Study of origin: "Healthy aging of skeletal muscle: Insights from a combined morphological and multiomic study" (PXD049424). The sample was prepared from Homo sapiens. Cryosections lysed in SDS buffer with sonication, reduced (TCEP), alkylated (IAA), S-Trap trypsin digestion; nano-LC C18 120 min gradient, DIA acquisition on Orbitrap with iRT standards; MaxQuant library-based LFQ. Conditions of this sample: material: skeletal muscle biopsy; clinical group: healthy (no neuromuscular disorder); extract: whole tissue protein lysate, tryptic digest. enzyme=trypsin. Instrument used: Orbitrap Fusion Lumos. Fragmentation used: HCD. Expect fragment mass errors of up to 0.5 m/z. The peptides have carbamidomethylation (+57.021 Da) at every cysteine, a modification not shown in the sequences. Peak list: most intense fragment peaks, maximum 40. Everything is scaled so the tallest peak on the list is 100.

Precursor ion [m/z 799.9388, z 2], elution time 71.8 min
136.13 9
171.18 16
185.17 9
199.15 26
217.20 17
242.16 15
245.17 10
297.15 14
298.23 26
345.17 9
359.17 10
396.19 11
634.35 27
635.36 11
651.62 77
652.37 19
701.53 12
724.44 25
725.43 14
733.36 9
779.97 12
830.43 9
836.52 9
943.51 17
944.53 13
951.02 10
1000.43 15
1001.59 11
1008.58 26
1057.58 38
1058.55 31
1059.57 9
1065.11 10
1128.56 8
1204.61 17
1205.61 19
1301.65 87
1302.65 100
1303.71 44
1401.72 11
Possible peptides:
* TPVPFGGPLVGGTFPR (0.99)
Mods: none
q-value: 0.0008
From protein: Myozenin-3 (MYOZ3, Q8TDC0)
Position in protein: 197-212
Neutral mass: 1597.863 Da
Peak annotations:
m/z 1301.65: y13
m/z 651.62: y13++
m/z 1057.58: y11
m/z 1058.55: y11 isotope
m/z 634.35: y6
m/z 298.23: b3
m/z 199.15: b2
m/z 1204.61: y12
m/z 943.51: y9
m/z 171.18: a2
m/z 1000.43: y10
m/z 944.53: y9 isotope
m/z 1001.59: y10 isotope
m/z 635.36: y6 isotope
m/z 733.36: y7